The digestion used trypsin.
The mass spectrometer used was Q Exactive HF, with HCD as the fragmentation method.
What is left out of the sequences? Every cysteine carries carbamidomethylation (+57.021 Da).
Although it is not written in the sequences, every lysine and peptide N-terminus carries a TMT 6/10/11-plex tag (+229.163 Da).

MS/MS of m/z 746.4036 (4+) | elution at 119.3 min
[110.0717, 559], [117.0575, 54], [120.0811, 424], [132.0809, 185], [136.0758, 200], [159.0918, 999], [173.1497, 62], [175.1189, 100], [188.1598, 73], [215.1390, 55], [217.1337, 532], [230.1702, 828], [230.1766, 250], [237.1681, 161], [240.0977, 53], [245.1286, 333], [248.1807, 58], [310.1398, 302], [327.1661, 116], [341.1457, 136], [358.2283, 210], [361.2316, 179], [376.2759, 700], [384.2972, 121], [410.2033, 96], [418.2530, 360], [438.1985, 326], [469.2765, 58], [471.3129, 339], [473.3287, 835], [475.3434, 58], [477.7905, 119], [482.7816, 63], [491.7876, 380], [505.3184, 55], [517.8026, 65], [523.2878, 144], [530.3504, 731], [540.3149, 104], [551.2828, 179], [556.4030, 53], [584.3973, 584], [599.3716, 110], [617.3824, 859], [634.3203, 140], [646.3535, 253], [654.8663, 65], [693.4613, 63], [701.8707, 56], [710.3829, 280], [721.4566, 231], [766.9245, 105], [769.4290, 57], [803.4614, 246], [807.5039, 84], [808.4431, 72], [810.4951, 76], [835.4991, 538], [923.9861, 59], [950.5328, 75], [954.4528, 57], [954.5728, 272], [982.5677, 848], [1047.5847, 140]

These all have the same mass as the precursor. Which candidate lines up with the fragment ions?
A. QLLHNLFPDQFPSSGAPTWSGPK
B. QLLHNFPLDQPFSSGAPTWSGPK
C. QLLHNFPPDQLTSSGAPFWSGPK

Selected: C, QLLHNFPPDQLTSSGAPFWSGPK. For the b and y ions, the match counts are 13 for A, 17 for B and 21 for C.

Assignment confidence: near certain, 99%
Ion assignments:
  376.2759 y1+
  473.3287 y2+
  237.1681 y2++
  530.3504 y3+
  617.3824 y4+
  803.4614 y5+
  950.5328 y6+
  1047.5847 y7+
  358.2283 b1+
  471.3129 b2+
  584.3973 b3+
  721.4566 b4+
  361.2316 b4++
  835.4991 b5+
  418.2530 b5++
  982.5677 b6+
  491.7876 b6++
  540.3149 b7++
  646.3535 b9++
  710.3829 b10++
  766.9245 b11++
  599.3716 y4-H2O+
  482.7816 b6-H2O++
  701.8707 b10-NH3++
  808.4431 b12-H2O++
  923.9861 b15-H2O++
  556.4030 a3+
  693.4613 a4+
  807.5039 a5+
  954.5728 a6+
  215.1390 int(LT)
  217.1337 int(FP-CO)
  245.1286 int(FP)
  310.1398 int(PPD)
  341.1457 int(PDQ)
  438.1985 int(PPDQ)
  551.2828 int(PPDQL)
  110.0717 H immonium
  120.0811 F immonium
  159.0918 W immonium
  230.1702 cleaved tag